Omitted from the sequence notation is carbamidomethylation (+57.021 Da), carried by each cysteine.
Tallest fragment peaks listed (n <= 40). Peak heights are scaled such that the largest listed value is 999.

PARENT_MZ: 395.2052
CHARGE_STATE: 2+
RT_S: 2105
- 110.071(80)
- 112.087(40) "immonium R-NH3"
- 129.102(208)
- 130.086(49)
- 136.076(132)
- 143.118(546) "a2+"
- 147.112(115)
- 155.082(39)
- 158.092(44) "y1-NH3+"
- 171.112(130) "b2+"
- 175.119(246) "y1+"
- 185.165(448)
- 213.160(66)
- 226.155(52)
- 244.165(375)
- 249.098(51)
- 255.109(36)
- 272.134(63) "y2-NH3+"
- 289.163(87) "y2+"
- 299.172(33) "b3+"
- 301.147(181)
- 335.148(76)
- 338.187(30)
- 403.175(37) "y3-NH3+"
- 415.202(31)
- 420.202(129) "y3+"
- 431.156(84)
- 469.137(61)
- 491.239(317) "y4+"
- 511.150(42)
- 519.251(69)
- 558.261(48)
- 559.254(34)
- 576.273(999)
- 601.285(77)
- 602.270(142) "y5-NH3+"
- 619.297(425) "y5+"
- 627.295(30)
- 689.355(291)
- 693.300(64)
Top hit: AVQAMNR [firm, 99%]
Modifications: none
Monoisotopic mass: 788.3963 Da
Error: -0.6 ppm
Share of listed intensity explained: 37%
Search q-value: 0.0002
Source protein: Guanylate kinase (Guk1, Q64520)
Organism: Mus musculus
Order taken from the database: A1-V2

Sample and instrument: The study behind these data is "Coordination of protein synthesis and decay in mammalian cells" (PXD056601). Sample organism: Mus musculus. Protein digestion was performed with trypsin. Fragmentation was carried out by HCD, with Orbitrap Exploris 480 as the instrument.